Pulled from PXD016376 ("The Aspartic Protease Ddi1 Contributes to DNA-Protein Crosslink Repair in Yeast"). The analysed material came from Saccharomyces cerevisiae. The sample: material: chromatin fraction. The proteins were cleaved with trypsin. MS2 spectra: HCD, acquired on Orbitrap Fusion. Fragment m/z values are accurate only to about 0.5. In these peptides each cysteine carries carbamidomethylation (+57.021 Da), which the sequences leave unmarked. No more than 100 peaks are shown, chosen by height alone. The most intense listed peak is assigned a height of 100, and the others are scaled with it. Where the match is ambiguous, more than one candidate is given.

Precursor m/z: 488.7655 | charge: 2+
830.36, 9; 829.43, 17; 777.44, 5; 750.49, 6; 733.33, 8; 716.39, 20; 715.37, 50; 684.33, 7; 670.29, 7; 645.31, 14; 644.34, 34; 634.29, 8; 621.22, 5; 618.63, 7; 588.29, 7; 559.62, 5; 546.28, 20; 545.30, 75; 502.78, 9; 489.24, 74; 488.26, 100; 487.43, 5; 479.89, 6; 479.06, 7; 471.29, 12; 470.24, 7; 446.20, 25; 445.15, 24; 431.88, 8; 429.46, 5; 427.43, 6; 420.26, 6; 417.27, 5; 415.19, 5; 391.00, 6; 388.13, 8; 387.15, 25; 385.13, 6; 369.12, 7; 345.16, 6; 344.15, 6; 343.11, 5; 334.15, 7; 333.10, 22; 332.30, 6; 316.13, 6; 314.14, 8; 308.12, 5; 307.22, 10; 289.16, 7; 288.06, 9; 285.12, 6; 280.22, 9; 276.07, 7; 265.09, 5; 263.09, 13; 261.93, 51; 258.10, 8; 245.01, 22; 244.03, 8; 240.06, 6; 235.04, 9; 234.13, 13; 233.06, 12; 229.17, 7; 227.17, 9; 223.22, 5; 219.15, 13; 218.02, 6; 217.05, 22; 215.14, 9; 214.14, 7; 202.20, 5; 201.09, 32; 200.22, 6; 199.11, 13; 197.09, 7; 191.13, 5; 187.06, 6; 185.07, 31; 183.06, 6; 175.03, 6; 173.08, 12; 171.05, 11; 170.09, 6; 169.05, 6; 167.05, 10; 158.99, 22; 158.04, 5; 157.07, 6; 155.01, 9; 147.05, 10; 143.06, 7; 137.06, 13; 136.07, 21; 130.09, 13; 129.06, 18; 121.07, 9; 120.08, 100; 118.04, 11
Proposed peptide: FNAVVNFR[+10.0083]
Conf.: very high, 99%
Modified residues: a heavy SILAC label on R8; Theoretical neutral mass: 975.5166 Da; Precursor mass error: -0.1 ppm; Bond coverage: 7 of 7; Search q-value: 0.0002; Protein match: Membrane protein PTM1 (PTM1, P32857); Neutral mass: 975.516 Da
Peak labels: 167.05 y1-H2O+; 185.07 y1+; 234.13 a2+; 244.03 b2-H2O+; 245.01 b2-NH3+; 261.93 b2+; 316.13 b3-NH3+; 332.30 y2+; 333.10 b3+; 446.20 y3+; 545.30 y4+; 546.28 y4+ iso1; 644.34 y5+; 715.37 y6+; 716.39 y6+ iso1; 829.43 y7+; 830.36 y7+ iso1